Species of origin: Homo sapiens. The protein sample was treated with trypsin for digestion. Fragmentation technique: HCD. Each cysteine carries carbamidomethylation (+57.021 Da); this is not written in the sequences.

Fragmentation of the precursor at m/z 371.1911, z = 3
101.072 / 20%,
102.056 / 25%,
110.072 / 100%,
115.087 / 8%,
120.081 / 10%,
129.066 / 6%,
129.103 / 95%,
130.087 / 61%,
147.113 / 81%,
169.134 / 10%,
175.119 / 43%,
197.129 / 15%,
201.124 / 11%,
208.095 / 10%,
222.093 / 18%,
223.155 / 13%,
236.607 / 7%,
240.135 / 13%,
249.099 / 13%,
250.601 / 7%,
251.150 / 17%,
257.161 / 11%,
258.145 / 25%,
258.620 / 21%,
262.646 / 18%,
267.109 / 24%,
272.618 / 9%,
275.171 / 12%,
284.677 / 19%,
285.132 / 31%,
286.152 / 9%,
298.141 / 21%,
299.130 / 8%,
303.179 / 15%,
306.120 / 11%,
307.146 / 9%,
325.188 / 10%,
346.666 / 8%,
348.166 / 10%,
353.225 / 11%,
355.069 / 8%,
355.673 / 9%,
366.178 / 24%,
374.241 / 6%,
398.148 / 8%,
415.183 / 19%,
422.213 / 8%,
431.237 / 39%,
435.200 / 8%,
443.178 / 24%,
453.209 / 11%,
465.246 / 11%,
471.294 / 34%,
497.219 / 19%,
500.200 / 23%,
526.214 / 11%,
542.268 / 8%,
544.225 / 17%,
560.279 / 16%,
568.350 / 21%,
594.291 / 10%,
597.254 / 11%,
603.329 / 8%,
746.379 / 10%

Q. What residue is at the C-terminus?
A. Arginine, symbol R.

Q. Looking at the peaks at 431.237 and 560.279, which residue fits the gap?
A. Observed difference: 129.042. Matching residue: glutamate (E). Residue mass: 129.043.

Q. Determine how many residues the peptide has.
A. Its length is 10 residues.

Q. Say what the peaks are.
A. {"175.119": "y1 +R", "303.179": "y2 +Q", "431.237": "y4 +GA", "560.279": "y5 +E", "746.379": "y7 +SV", "366.178": "b3 +VEH", "453.209": "b4 +S", "286.152": "y2-NH3", "542.268": "y5-H2O", "348.166": "b3-H2O", "435.200": "b4-H2O", "201.124": "a2", "101.072": "imm Q", "102.056": "imm E", "110.072": "imm H"}

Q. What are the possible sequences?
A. VEHSVEGAQR
Reliability: high, 90%

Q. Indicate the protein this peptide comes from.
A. Junctophilin-2 (JPH2, Q9BR39), residues 366 to 375.

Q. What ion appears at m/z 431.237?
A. The ion observed at m/z 431.237 is y4. It represents the last 4 residues (GAQR), charge 1+.